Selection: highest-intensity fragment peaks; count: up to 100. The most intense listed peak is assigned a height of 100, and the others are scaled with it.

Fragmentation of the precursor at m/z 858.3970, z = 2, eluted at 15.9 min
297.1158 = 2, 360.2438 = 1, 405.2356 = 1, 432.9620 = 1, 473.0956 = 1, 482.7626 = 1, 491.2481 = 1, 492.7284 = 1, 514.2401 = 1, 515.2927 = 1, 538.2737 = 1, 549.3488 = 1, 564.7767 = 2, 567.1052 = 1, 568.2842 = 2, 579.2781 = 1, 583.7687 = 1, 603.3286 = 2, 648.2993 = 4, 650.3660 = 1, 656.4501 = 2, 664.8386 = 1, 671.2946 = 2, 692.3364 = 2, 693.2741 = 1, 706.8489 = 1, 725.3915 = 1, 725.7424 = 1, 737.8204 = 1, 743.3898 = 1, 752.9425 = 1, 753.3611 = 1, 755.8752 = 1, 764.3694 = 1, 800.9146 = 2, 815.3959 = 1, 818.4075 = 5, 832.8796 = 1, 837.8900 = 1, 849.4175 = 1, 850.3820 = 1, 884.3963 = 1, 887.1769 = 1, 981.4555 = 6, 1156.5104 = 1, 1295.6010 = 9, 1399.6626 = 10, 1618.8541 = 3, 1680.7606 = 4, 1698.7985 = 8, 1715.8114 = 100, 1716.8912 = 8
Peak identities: 818.4075 is y7+, 1399.6626 is y12+, 764.3694 is y13++ +Q
Rank 1: STQHDETVTNDEIAR (55%)

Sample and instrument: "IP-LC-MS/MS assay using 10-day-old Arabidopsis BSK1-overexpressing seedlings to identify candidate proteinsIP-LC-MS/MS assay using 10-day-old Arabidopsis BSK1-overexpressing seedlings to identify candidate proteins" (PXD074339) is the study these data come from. The sample comes from Arabidopsis thaliana. Recorded for this sample: material: seedlings; time: 10 days; extract: anti-GFP immunoprecipitation. The protease here was trypsin. MS2 spectra: CID, acquired on timsTOF Pro.